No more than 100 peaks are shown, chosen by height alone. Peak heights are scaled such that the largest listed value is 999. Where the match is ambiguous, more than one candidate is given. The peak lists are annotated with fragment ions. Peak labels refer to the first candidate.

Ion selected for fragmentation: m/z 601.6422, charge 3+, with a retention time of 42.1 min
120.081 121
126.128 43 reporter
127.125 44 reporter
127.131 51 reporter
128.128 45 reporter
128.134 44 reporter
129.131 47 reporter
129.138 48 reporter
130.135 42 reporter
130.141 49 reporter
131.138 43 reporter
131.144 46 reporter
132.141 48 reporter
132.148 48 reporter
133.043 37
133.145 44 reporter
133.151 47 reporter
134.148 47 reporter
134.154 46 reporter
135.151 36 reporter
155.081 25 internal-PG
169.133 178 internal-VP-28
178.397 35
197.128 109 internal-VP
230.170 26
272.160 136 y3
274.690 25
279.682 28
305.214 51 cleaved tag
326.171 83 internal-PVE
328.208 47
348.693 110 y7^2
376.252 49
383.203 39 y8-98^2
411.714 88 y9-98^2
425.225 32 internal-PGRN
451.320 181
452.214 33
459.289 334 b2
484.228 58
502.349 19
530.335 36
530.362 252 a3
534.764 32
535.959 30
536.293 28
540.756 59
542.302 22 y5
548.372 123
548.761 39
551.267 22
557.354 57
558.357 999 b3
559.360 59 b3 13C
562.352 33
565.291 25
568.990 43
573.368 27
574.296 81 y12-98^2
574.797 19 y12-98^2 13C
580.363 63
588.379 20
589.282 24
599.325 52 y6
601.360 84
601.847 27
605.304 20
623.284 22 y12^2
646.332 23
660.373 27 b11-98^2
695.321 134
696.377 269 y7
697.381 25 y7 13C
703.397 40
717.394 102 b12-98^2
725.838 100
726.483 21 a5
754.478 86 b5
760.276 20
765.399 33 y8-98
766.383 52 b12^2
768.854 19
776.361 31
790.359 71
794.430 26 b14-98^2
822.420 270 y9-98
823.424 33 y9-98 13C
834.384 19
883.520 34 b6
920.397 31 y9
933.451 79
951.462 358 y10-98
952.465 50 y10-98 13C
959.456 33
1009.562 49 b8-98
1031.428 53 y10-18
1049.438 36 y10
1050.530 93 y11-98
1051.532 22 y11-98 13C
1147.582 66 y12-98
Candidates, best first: {"[TMTpro]-PGVPVEGS[Phospho]PGRNPGV": 0.99}
PTMs: a TMTpro tag on the N-terminus and phosphorylation on S8
Precursor error: -0.0 ppm
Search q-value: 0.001
Taxon: Homo sapiens
Neutral mass: 1801.905 Da

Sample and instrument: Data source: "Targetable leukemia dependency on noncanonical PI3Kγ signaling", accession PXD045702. In terms of species, the sample is from Homo sapiens. Experimental condition: extract: phosphopeptide enrichment (Fe-NTA). The peptides come from proteins digested with trypsin. For these measurements the instrument was Orbitrap Fusion Lumos and fragmentation was done by HCD.